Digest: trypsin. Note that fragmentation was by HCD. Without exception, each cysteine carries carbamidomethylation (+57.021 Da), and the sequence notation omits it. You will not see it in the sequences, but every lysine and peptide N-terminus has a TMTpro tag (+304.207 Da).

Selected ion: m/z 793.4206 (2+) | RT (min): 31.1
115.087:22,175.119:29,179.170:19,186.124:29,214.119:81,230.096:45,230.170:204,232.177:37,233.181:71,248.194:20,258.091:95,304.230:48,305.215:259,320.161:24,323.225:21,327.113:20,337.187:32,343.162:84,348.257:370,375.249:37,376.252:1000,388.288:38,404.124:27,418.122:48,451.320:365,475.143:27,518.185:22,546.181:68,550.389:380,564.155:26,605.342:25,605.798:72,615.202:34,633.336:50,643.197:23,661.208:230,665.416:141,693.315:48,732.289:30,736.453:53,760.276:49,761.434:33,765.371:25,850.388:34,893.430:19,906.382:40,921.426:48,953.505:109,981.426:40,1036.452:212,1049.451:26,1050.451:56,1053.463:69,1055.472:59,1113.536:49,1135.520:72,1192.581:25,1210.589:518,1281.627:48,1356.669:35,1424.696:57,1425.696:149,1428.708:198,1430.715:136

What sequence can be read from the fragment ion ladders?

With m/z 793.4206 and charge 2+, the precursor has a neutral mass of 1584.827 Da.

Beginning at water plus a proton (19.018), read the y ions from the C-terminus:
y1 451.320: +432.302 = K(+304.21)
y2 550.389: +99.069 = V
y3 665.416: +115.027 = D
y4 736.453: +71.037 = A
y6 953.505: +217.052 = tentatively C(+57.02) + G, order unknown
y7 1113.536: +160.031 = C(+57.02)
y8 1210.589: +97.053 = P
Beyond the last y ion, up to the whole peptide (MH+): 375.24 = A with the terminal +304.21

From a start of one proton (1.007), the b ions read from the N-terminal end:
b1 376.252: +375.245 = A with the terminal +304.21
b3 633.336: +257.084 = tentatively C(+57.02) + P, or E + Q, order unknown
b5 850.388: +217.052 = tentatively C(+57.02) + G, order unknown
b6 921.426: +71.038 = A
b7 1036.452: +115.026 = D
b8 1135.520: +99.068 = V
From the last b ion up to MH+ less water: 432.30 = K(+304.21)

Sequence with mass gaps: APC[217.052]ADVK.

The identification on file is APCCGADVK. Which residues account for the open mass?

- C[+57.0215]G: calculated 217.052, observed 217.052
Its calculated mass is 1584.825 Da, and the precursor gives 1584.827.

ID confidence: secure, 99%
Assignments: 230.096 int(PC-CO), 258.091 int(PC), 305.215 cleaved tag, 343.162 int(GADV), 348.257 a1, 376.252 b1, 404.124 int(CGAD), 418.122 int(PCC), 451.320 y1, 475.143 int(PCCG), 546.181 int(PCCGA), 550.389 y2, 605.342 a3, 605.798 y8^2, 633.336 b3, 661.208 int(PCCGAD), 665.416 y3, 736.453 y4, 850.388 b5, 893.430 a6, 921.426 b6, 953.505 y6, 1036.452 b7, 1113.536 y7, 1135.520 b8, 1192.581 y8-H2O, 1210.589 y8